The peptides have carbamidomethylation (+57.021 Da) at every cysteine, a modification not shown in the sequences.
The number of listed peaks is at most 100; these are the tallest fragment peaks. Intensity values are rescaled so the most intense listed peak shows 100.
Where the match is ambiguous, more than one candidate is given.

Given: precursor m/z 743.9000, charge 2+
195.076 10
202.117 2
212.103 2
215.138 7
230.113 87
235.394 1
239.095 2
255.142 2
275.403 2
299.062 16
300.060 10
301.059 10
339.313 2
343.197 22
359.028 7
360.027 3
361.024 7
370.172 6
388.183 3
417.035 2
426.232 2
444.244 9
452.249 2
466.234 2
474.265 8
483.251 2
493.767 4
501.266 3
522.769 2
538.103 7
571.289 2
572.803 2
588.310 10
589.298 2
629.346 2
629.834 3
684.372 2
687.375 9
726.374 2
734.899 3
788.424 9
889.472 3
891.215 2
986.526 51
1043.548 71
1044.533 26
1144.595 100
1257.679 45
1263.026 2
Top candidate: TQITGPTTVNGLER
Match probability: 99%
Modified residues: none; Molecular formula: C62H107N19O23; Error: +4.5 ppm; Explained intensity: 77%; Cleavages seen: 9 of 13; Protein's organism: Homo sapiens; Precursor neutral mass: 1485.785 Da
Ion assignments: [(474.265, "y4"), (588.310, "y5"), (687.375, "y6"), (788.424, "y7"), (889.472, "y8"), (986.526, "y9"), (493.767, "y9^2+"), (1043.548, "y10"), (1144.595, "y11"), (572.803, "y11^2+"), (1257.679, "y12"), (629.346, "y12^2+"), (230.113, "b2"), (343.197, "b3"), (444.244, "b4"), (501.266, "b5"), (571.289, "y5-17"), (684.372, "y13-18^2+"), (212.103, "b2-18"), (426.232, "b4-18"), (483.251, "b5-18"), (202.117, "a2"), (215.138, "internal IT")]

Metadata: The sample was taken from Homo sapiens. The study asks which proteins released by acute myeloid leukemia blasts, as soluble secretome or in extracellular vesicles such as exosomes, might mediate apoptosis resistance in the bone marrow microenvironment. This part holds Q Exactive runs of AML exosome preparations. Experimental condition: material: exosomes (extracellular vesicles) from AML blasts; clinical group: acute myeloid leukemia; method: LC-MS/MS, Q Exactive. Fragment ions were generated by HCD.